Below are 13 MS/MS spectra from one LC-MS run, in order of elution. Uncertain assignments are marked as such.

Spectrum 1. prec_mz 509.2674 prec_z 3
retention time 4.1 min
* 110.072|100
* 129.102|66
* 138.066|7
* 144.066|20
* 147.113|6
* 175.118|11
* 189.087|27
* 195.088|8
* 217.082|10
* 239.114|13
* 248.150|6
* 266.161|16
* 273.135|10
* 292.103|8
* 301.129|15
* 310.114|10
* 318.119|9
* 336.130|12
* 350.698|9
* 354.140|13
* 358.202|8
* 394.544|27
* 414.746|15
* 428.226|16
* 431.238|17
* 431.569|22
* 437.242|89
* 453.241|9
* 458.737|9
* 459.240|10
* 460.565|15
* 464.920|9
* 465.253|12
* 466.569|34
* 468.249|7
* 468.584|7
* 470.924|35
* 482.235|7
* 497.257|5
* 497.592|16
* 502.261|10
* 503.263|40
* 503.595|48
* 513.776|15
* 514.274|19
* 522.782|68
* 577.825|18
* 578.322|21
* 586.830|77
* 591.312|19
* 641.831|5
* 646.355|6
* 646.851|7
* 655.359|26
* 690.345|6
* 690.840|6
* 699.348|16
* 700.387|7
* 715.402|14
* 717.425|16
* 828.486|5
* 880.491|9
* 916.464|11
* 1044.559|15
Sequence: DTHKSEIAH(cam)RFK (moderate)
Explained peaks:
m/z 110.072: imm(H)
m/z 129.102: y1-H2O
m/z 147.113: y1
m/z 189.087: a2
m/z 217.082: b2
m/z 239.114: TH internal
m/z 266.161: HK internal
m/z 336.130: b3-H2O
m/z 354.140: b3
m/z 358.202: y5++
m/z 414.746: y6++
m/z 437.242: y10+++
m/z 470.924: y11+++
m/z 482.235: b4
m/z 503.263: prec-H2O+++
m/z 503.595: prec-NH3+++
m/z 513.776: y8-H2O++
m/z 514.274: y8-NH3++
m/z 522.782: y8++
m/z 577.825: y9-H2O++
m/z 578.322: y9-NH3++
m/z 586.830: y9++
m/z 646.355: y10-H2O++
m/z 646.851: y10-NH3++
m/z 655.359: y10++
m/z 690.345: b11++
m/z 715.402: y5
m/z 828.486: y6
m/z 1044.559: y8

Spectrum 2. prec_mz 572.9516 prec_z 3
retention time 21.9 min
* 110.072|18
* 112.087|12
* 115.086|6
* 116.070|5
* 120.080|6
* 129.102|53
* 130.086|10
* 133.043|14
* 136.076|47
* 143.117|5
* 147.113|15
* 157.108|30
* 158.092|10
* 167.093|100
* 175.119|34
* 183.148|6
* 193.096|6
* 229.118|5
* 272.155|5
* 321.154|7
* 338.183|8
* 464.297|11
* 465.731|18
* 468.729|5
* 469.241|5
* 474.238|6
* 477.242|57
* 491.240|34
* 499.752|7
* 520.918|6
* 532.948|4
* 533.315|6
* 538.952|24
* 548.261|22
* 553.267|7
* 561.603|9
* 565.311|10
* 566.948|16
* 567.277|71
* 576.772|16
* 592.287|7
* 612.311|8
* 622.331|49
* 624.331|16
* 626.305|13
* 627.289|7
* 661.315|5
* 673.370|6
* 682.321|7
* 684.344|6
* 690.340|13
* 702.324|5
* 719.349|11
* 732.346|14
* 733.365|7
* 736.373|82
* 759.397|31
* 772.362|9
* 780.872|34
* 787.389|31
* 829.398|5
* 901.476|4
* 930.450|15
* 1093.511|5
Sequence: RPPLC(cam)YH(cam)NGVQYR (high)
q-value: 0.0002
Explained peaks:
m/z 110.072: imm(H)
m/z 112.087: imm(R-NH3)
m/z 133.043: imm(C(cam))
m/z 136.076: imm(Y)
m/z 157.108: y1-H2O
m/z 158.092: y1-NH3
m/z 175.119: y1
m/z 321.154: y2-NH3
m/z 338.183: y2
m/z 464.297: b4
m/z 465.731: y7++
m/z 491.240: b7++
m/z 520.918: y12+++
m/z 548.261: b8++
m/z 565.311: y4
m/z 566.948: prec-H2O+++
m/z 567.277: prec-NH3+++
m/z 576.772: b9++
m/z 622.331: y5
m/z 624.331: b5
m/z 626.305: b10++
m/z 690.340: b11++
m/z 719.349: y6-NH3
m/z 732.346: y11++
m/z 736.373: y6
m/z 759.397: a6
m/z 772.362: y12-NH3++
m/z 780.872: y12++
m/z 787.389: b6
m/z 930.450: y7
m/z 1093.511: y8

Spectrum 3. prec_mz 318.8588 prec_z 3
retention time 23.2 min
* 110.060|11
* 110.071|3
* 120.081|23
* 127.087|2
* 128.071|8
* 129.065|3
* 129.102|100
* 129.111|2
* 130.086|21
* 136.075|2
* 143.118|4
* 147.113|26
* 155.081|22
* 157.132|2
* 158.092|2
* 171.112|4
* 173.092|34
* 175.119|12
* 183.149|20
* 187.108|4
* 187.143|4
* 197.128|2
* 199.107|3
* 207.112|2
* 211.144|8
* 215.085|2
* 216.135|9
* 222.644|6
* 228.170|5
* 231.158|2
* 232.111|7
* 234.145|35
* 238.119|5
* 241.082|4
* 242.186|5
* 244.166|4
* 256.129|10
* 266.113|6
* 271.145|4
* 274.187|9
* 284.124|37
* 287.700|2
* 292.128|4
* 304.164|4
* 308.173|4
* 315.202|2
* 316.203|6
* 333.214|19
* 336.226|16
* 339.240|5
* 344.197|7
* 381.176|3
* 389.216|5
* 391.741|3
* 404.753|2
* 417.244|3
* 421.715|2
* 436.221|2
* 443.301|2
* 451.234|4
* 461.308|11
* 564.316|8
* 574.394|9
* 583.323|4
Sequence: (+26)-EQPLKVSK (high)
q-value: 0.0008
Explained peaks:
m/z 128.071: a1
m/z 129.102: y1-H2O
m/z 130.086: y1-NH3
m/z 147.113: y1
m/z 216.135: y2-H2O
m/z 222.644: y4-NH3++
m/z 231.158: y4++
m/z 234.145: y2
m/z 256.129: a2
m/z 266.113: b2-H2O
m/z 284.124: b2
m/z 287.700: y5++
m/z 315.202: y3-H2O
m/z 333.214: y3
m/z 336.226: y6++
m/z 339.240: PLK internal
m/z 381.176: b3
m/z 391.741: y7-NH3++
m/z 443.301: y4-H2O
m/z 461.308: y4
m/z 574.394: y5

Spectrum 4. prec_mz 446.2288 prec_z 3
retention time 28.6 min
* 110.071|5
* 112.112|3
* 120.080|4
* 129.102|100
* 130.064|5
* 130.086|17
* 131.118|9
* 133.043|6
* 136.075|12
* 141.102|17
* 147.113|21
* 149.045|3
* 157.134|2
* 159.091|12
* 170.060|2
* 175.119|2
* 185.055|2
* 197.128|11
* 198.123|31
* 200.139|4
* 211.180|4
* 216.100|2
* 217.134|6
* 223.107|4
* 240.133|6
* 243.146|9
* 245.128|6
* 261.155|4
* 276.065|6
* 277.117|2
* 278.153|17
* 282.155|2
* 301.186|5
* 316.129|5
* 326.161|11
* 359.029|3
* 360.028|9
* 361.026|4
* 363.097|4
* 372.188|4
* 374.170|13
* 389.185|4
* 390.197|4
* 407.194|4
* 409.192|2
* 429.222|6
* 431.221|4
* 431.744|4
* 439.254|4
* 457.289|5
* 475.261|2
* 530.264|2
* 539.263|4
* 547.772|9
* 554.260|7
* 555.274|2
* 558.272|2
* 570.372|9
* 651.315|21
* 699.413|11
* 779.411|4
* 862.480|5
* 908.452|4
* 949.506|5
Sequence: (cam)-GKWEKPFEMK (moderate); GK(cam)WEKPFEMK (very low)
Explained peaks, assuming the first:
m/z 120.080: imm(F)
m/z 129.102: y1-H2O
m/z 130.086: y1-NH3
m/z 147.113: y1
m/z 159.091: imm(W)
m/z 243.146: b2
m/z 278.153: y2
m/z 326.161: y5++
m/z 374.170: PFE internal
m/z 389.185: y3-H2O
m/z 407.194: y3
m/z 429.222: b3
m/z 530.264: b8++
m/z 547.772: y8++
m/z 554.260: y4
m/z 651.315: y5
m/z 779.411: y6
m/z 908.452: y7

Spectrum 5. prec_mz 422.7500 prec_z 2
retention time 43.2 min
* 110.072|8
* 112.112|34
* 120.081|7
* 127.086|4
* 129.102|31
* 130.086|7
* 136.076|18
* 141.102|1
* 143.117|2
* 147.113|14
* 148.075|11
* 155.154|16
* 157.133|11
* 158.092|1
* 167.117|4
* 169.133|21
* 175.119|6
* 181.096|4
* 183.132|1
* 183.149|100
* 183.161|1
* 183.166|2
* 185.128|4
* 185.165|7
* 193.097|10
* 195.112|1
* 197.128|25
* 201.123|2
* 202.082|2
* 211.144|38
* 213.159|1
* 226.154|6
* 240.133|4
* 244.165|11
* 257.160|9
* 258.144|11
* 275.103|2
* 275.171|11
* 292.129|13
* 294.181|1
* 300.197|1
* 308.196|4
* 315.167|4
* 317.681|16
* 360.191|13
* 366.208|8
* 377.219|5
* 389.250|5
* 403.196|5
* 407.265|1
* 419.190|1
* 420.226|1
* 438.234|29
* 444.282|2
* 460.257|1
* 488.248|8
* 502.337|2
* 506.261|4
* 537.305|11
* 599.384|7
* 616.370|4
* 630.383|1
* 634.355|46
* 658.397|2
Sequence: (+26)-LAPVYQK (moderate)
Explained peaks:
m/z 112.112: a1
m/z 129.102: y1-H2O
m/z 130.086: y1-NH3
m/z 136.076: imm(Y)
m/z 147.113: y1
m/z 169.133: PV-CO internal
m/z 183.149: a2
m/z 197.128: PV internal
m/z 211.144: b2
m/z 257.160: y2-H2O
m/z 258.144: y2-NH3
m/z 275.171: y2
m/z 292.129: YQ internal
m/z 308.196: b3
m/z 317.681: y5++
m/z 360.191: PVY internal
m/z 389.250: b4-H2O
m/z 407.265: b4
m/z 420.226: y3-H2O
m/z 438.234: y3
m/z 488.248: PVYQ internal
m/z 537.305: y4
m/z 634.355: y5

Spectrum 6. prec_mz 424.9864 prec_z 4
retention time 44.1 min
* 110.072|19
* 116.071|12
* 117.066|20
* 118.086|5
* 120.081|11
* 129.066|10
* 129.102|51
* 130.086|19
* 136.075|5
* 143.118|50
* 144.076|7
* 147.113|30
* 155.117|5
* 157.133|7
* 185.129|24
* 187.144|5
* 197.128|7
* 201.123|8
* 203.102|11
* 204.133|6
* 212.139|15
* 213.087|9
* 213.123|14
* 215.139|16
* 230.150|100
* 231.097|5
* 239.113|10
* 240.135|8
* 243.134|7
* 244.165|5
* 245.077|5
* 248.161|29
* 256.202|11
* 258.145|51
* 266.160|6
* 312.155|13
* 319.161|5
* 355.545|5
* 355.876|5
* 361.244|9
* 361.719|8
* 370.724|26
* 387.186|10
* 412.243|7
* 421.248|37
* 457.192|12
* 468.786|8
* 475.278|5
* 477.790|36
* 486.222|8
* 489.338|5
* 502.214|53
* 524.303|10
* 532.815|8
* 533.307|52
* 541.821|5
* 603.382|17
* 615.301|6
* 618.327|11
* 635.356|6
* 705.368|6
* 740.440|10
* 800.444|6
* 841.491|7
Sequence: (cam)-SLEDLQLTHNKITK (moderate)
Explained peaks:
m/z 110.072: imm(H)
m/z 116.071: y2-NH3++
m/z 117.066: a1
m/z 129.102: y1-H2O
m/z 130.086: y1-NH3
m/z 147.113: y1
m/z 187.144: LT-CO internal
m/z 197.128: LT-H2O internal
m/z 215.139: LT internal
m/z 230.150: a2
m/z 239.113: TH internal
m/z 240.135: b2-H2O
m/z 243.134: LE internal
m/z 245.077: ED internal
m/z 248.161: y2
m/z 258.145: b2
m/z 361.244: y3
m/z 361.719: y6-H2O++
m/z 370.724: y6++
m/z 387.186: b3
m/z 412.243: y7-H2O++
m/z 421.248: y7++
m/z 468.786: y8-H2O++
m/z 477.790: y8++
m/z 486.222: EDLQ internal
m/z 489.338: y4
m/z 502.214: b4
m/z 532.815: y9-H2O++
m/z 533.307: y9-NH3++
m/z 541.821: y9++
m/z 603.382: y5
m/z 615.301: b5
m/z 740.440: y6
m/z 841.491: y7

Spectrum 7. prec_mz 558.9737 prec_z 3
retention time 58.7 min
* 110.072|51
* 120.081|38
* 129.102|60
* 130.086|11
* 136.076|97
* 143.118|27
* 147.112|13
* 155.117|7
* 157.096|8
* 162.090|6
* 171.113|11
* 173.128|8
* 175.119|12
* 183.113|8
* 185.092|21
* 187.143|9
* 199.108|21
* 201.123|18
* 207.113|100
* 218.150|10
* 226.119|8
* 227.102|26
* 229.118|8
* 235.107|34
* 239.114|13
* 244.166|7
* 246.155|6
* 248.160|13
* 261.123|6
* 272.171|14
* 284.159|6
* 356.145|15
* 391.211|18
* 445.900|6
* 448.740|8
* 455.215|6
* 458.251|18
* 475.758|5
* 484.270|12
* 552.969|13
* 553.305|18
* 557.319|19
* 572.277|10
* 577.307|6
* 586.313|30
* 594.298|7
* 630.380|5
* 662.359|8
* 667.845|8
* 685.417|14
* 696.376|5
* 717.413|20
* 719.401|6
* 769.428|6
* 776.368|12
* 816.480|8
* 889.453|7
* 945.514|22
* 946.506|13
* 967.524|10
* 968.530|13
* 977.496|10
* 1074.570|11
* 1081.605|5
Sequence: HTLNQID(-h2o)SVKVWPR (high); HTLNQIDS(-h2o)VKVWPR (very low)
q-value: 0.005
Explained peaks, assuming the first:
m/z 110.072: imm(H)
m/z 175.119: y1
m/z 239.114: b2
m/z 272.171: y2
m/z 458.251: y3
m/z 552.969: prec-H2O+++
m/z 553.305: prec-H2O+++ isotope
m/z 557.319: y4
m/z 594.298: b5
m/z 662.359: y11++
m/z 685.417: y5
m/z 769.428: y13++
m/z 968.530: y8
m/z 1081.605: y9

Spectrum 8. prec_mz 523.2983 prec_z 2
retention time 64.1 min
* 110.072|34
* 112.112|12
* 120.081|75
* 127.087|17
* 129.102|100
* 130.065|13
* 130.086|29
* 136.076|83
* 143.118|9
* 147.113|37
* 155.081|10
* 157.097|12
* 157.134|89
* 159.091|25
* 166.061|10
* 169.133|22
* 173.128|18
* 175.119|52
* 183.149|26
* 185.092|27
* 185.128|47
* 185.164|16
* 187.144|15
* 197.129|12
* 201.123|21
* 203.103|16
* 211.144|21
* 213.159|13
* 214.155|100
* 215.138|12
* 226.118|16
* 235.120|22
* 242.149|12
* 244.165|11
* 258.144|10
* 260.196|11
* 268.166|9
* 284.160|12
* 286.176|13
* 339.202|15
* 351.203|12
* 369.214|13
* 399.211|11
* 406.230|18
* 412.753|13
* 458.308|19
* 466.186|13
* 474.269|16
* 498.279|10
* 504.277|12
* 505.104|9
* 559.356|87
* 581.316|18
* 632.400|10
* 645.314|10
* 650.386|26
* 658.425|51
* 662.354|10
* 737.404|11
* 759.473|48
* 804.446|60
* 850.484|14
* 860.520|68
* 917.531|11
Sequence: (cam)-ALGDLISATK (moderate)
Explained peaks:
m/z 129.102: y1-H2O
m/z 130.086: y1-NH3
m/z 147.113: y1
m/z 214.155: a2
m/z 242.149: b2
m/z 406.230: y4
m/z 632.400: y6
m/z 804.446: y8
m/z 917.531: y9

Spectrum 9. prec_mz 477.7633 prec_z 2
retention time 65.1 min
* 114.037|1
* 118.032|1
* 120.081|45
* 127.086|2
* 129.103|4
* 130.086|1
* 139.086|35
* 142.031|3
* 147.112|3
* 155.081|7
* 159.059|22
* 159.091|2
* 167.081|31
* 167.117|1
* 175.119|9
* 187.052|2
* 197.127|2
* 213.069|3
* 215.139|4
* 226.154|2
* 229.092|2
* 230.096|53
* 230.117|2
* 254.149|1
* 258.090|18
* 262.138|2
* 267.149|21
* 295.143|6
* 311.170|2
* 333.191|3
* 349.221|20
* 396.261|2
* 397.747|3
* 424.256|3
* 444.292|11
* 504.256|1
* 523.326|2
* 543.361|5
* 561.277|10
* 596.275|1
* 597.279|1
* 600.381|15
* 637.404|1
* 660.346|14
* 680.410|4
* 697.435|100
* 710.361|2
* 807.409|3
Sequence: (+26)-C(cam)APGVGLVR (high)
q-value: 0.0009
Explained peaks:
m/z 127.086: PG-CO internal
m/z 155.081: PG internal
m/z 159.059: a1
m/z 175.119: y1
m/z 187.052: b1
m/z 230.096: a2
m/z 254.149: PGV internal
m/z 258.090: b2
m/z 311.170: PGVG internal
m/z 349.221: y7++
m/z 424.256: PGVGL internal
m/z 444.292: y4
m/z 523.326: PGVGLV internal
m/z 543.361: y5
m/z 600.381: y6
m/z 680.410: y7-NH3
m/z 697.435: y7

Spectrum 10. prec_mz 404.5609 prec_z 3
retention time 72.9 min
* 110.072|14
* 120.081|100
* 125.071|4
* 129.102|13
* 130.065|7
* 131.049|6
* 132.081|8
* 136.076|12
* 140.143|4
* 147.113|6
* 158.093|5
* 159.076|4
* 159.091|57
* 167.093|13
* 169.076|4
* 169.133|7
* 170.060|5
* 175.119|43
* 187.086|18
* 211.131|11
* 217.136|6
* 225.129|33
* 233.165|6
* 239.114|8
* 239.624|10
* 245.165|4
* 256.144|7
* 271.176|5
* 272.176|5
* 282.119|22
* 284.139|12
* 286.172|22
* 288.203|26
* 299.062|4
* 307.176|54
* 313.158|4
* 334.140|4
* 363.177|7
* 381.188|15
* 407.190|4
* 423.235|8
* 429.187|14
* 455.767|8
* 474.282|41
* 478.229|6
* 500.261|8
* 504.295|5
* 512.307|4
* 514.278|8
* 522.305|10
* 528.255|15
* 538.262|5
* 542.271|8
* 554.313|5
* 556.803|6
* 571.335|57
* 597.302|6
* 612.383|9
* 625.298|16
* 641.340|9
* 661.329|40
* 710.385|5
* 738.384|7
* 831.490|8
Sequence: VSH(cam)FLPWIR (moderate); (cam)-VSHFLPWIR (very low)
Explained peaks, assuming the first:
m/z 110.072: imm(H)
m/z 120.081: imm(F)
m/z 158.093: y1-NH3
m/z 159.091: imm(W)
m/z 175.119: y1
m/z 256.144: PW-CO internal
m/z 271.176: y2-NH3
m/z 282.119: SH(cam) internal
m/z 284.139: PW internal
m/z 286.172: y4++
m/z 288.203: y2
m/z 363.177: b3-H2O
m/z 381.188: b3
m/z 429.187: SH(cam)F internal
m/z 474.282: y3
m/z 500.261: a4
m/z 528.255: b4
m/z 542.271: SH(cam)FL internal
m/z 554.313: y4-NH3
m/z 556.803: y8++
m/z 571.335: y4
m/z 641.340: b5
m/z 831.490: y6

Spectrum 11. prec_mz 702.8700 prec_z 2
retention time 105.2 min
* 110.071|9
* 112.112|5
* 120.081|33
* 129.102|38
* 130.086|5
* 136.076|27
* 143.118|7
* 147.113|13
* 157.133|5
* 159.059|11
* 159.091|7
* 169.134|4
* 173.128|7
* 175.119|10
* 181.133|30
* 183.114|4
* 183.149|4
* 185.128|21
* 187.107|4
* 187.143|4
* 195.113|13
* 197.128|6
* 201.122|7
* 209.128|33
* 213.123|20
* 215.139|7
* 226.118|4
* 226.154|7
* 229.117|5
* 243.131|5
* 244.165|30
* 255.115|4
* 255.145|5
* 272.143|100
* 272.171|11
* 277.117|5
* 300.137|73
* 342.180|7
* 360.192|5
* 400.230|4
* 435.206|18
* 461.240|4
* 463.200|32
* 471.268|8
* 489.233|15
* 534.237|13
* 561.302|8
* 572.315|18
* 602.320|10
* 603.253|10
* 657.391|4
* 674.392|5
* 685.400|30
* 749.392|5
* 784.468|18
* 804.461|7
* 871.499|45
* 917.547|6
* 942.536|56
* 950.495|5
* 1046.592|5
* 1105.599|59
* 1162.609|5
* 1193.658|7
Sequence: (+26)-C(cam)LYASVLTAQPR (high)
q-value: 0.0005
Explained peaks:
m/z 136.076: imm(Y)
m/z 159.059: a1
m/z 175.119: y1
m/z 187.107: SV internal
m/z 187.143: LT-CO internal
m/z 197.128: LT-H2O internal
m/z 215.139: LT internal
m/z 226.118: QP internal
m/z 255.145: y2-NH3
m/z 272.143: a2
m/z 272.171: y2
m/z 300.137: b2
m/z 400.230: y3
m/z 435.206: a3
m/z 463.200: b3
m/z 471.268: y4
m/z 534.237: b4
m/z 572.315: y5
m/z 603.253: b5-H2O
m/z 685.400: y6
m/z 784.468: y7
m/z 871.499: y8
m/z 942.536: y9
m/z 1105.599: y10

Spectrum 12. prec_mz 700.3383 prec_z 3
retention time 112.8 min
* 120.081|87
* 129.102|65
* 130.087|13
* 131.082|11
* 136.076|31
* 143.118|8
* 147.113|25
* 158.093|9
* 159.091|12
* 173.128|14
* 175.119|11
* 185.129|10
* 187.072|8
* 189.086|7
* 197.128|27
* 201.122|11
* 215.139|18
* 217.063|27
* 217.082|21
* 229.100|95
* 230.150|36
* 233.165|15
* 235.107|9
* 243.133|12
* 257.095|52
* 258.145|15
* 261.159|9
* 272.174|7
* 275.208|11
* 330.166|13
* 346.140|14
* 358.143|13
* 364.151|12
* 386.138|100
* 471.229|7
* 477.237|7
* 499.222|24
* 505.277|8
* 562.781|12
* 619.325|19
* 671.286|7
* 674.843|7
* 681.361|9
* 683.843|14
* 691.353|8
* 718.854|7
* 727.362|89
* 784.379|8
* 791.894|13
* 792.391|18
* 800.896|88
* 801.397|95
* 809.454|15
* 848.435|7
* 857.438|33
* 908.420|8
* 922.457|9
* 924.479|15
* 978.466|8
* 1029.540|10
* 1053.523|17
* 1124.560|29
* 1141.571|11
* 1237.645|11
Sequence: C(pyrocam)LELFSELAEDKENYKK (moderate)
Explained peaks:
m/z 120.081: imm(F)
m/z 129.102: y1-H2O
m/z 130.087: y1-NH3
m/z 136.076: imm(Y)
m/z 147.113: y1
m/z 185.129: LA internal
m/z 189.086: SE-CO internal
m/z 215.139: LE-CO internal
m/z 217.082: SE internal
m/z 229.100: a2
m/z 230.150: KE-CO internal
m/z 233.165: LF-CO internal
m/z 235.107: FS internal
m/z 243.133: LE internal
m/z 257.095: b2
m/z 258.145: KE internal
m/z 261.159: LF internal
m/z 275.208: y2
m/z 330.166: SEL internal
m/z 346.140: FSE-H2O internal
m/z 358.143: a3
m/z 364.151: FSE internal
m/z 386.138: b3
m/z 471.229: a4
m/z 477.237: ELFS internal
m/z 499.222: b4
m/z 562.781: y9++
m/z 619.325: y10++
m/z 674.843: y11-H2O++
m/z 681.361: y5
m/z 683.843: y11++
m/z 718.854: y12-NH3++
m/z 727.362: y12++
m/z 791.894: y13-H2O++
m/z 792.391: y13-H2O++ isotope
m/z 800.896: y13++
m/z 801.397: y13++ isotope
m/z 809.454: y6
m/z 848.435: y14-H2O++
m/z 857.438: y14++
m/z 924.479: y7
m/z 1053.523: y8
m/z 1124.560: y9
m/z 1237.645: y10

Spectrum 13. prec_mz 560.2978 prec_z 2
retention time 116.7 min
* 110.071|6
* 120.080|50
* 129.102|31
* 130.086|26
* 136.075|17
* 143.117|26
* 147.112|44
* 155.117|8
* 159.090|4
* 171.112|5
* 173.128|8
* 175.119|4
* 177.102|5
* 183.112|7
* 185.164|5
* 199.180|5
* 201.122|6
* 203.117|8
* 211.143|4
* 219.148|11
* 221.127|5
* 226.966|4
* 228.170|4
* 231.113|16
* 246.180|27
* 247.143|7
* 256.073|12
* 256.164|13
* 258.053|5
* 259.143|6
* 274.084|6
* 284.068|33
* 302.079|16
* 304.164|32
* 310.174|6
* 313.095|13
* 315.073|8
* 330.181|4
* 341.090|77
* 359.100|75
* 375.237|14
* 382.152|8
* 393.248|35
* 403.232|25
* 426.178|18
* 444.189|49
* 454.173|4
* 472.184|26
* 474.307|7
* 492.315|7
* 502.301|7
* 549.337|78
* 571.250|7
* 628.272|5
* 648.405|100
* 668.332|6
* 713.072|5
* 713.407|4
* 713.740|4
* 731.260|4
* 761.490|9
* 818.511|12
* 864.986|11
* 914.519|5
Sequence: C(pyrocam)GTGIVGVFVK (moderate)
Explained peaks:
m/z 120.080: imm(F)
m/z 129.102: y1-H2O
m/z 130.086: y1-NH3
m/z 143.117: GI-CO internal
m/z 147.112: y1
m/z 171.112: GI internal
m/z 219.148: VF-CO internal
m/z 228.170: y2-H2O
m/z 246.180: y2
m/z 247.143: VF internal
m/z 256.164: VGV internal
m/z 274.084: a3
m/z 284.068: b3-H2O
m/z 302.079: b3
m/z 304.164: GVF internal
m/z 341.090: b4-H2O
m/z 359.100: b4
m/z 375.237: y3-H2O
m/z 393.248: y3
m/z 403.232: VGVF internal
m/z 444.189: a5
m/z 454.173: b5-H2O
m/z 472.184: b5
m/z 474.307: y4-H2O
m/z 492.315: y4
m/z 549.337: y5
m/z 571.250: b6
m/z 628.272: b7
m/z 648.405: y6
m/z 761.490: y7
m/z 818.511: y8

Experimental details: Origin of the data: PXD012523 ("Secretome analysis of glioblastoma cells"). Origin (species): Homo sapiens. The protein sample was treated with trypsin for digestion. The instrument was Q Exactive, and the fragmentation method was HCD.